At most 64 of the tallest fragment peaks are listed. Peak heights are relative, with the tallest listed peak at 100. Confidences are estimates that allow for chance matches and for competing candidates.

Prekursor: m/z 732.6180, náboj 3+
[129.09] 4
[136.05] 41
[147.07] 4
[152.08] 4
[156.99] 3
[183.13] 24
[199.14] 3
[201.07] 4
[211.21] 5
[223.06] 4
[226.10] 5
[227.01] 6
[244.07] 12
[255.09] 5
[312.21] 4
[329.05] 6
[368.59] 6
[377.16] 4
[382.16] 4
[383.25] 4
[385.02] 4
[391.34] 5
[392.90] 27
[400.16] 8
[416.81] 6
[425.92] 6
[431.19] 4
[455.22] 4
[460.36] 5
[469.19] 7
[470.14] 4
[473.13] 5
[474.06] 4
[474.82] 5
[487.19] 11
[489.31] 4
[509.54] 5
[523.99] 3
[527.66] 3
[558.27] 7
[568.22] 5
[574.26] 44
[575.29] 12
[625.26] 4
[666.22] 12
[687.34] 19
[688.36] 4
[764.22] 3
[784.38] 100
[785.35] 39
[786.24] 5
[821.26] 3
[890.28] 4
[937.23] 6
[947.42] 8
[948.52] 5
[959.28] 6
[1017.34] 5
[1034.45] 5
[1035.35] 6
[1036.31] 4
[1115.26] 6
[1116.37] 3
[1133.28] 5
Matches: {"SRSS(+79.97)S(+79.97)VGS(+79.97)SSSYPISSAGPR": 0.30, "SRS(+79.97)SS(+79.97)VGS(+79.97)SSSYPISSAGPR": 0.30, "S(+79.97)RSS(+79.97)SVGS(+79.97)SSSYPISSAGPR": 0.10, "S(+79.97)RS(+79.97)SSVGS(+79.97)SSSYPISSAGPR": 0.10}
The fragments leave the site open.
Protein match: Plectin (Plec, Q9QXS1)
Annotation (first sequence): {"136.05": "imm. Y", "226.10": "b2-H2O+", "227.01": "b2-NH3+", "244.07": "b2+", "255.09": "y2-NH3+", "329.05": "y3+", "382.16": "y4-H2O+", "392.90": "y8++", "400.16": "y4+ or b4-H3PO4+", "469.19": "y5-H2O+", "487.19": "y5+", "489.31": "b9-H3PO4++", "574.26": "y6+", "575.29": "y6+ isotope", "625.26": "b11++", "666.22": "b6-H3PO4+", "687.34": "y7+", "764.22": "b6+", "784.38": "y8+", "785.35": "y8+ isotope", "821.26": "b7+", "947.42": "y9+", "948.52": "y9+ isotope", "1034.45": "y10+"}

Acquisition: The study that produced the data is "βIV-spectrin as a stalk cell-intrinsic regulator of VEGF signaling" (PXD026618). The origin of the sample is Mus musculus. Conditions of this sample: material: endothelial cells; extract: phosphopeptide enrichment, TiO2. Source instrument: Orbitrap Fusion Lumos. Fragment masses are of low resolution, good to about 0.5 m/z.